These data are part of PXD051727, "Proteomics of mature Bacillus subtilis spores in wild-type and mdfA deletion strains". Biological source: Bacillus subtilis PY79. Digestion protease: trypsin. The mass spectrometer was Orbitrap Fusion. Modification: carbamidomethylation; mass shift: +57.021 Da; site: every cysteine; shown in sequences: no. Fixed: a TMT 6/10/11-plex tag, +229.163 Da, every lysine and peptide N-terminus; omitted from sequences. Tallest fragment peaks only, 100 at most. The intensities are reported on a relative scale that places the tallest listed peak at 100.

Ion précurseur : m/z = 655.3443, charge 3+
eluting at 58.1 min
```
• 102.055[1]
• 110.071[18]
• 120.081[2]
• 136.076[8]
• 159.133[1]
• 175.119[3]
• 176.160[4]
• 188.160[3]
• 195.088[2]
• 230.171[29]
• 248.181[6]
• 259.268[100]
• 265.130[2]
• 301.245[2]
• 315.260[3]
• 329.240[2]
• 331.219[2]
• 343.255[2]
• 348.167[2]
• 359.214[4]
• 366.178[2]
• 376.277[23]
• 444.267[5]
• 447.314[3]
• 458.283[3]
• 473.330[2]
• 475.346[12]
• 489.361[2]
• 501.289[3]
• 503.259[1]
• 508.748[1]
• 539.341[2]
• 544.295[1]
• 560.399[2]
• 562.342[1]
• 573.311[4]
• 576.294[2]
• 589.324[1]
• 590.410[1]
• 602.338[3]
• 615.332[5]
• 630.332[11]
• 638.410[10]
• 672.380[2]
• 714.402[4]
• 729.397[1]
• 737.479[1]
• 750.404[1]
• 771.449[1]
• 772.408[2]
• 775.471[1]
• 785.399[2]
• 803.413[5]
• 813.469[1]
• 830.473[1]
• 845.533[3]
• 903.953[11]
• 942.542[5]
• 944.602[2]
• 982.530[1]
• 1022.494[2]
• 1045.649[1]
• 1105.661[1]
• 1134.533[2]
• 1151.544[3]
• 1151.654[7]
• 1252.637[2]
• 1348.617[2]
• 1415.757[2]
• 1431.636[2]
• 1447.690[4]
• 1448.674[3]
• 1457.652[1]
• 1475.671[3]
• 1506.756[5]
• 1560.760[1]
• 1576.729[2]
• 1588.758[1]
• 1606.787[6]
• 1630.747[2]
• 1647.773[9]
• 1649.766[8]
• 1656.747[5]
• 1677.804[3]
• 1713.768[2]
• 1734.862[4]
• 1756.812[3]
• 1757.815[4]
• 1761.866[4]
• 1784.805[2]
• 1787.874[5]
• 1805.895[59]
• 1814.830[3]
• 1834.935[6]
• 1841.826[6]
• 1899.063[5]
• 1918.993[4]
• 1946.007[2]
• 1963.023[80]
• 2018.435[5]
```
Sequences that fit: unknown